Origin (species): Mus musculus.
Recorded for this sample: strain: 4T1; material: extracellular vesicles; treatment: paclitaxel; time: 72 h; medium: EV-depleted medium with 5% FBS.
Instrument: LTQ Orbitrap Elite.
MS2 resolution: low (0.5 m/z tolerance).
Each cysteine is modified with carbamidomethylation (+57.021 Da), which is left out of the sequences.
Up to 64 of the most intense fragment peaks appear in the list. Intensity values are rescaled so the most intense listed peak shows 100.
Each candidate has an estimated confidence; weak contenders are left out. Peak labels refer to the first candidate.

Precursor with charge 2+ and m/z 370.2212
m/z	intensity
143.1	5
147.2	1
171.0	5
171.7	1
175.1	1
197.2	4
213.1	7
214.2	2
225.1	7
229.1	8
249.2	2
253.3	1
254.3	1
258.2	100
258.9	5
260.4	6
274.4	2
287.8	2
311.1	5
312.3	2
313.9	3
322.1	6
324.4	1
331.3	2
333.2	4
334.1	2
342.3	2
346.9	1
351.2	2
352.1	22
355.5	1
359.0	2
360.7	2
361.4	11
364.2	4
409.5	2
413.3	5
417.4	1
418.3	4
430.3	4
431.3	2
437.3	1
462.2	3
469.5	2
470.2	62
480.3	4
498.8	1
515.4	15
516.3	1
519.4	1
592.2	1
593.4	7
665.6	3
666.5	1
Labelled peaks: 260.4 y2 +LK | 418.3 y4 +SA | 515.4 y5 +P | 258.2 y5 2+ | 225.1 b2 +[Dehydrated]-EL | 322.1 b3 +P | 480.3 b5 +SA | 593.4 b6 +L | 462.2 b5-H2O | 197.2 a2 | 361.4 precursor-H2O 2+ | 516.3 y5 M+1
ID: [Dehydrated]-ELPSALK, probability 0.98
Mods: dehydration on the N-terminus
Elemental formula: C34H58N8O10
Mass error: +0.3 ppm
Precursor neutral mass: 738.428 Da
Order taken from the database: E1-L2, S4-A5